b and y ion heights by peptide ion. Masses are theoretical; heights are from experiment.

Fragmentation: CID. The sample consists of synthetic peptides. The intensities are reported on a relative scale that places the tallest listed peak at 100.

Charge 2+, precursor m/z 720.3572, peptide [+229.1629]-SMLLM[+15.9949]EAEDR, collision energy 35
290.146|50% <y2+>
490.226|100% <y4+>
674.411|100% <b4+>
1150.569|50% <b8+>
1265.595|50% <b9+>

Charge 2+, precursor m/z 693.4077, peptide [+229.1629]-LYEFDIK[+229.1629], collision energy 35
343.254|35% <b1+>
376.276|18% <y1+>
489.360|100% <y2+>
506.318|17% <b2+>
522.284|14% <y6++>
604.387|34% <y3+>
635.360|80% <b3+>
751.455|19% <y4+>
782.429|12% <b4+>
880.498|11% <y5+>
897.456|96% <b5+>
1010.540|8% <b6+>
1043.561|55% <y6+>

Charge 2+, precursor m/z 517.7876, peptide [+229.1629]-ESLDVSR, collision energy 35
175.119|8% <y1+>
262.151|1% <y2+>
359.213|6% <b1+>
361.219|78% <y3+>
446.245|3% <b2+>
476.246|3% <y4+>
559.329|3% <b3+>
589.330|1% <y5+>
674.356|100% <b4+>
676.362|15% <y6+>
773.424|12% <b5+>
860.456|10% <b6+>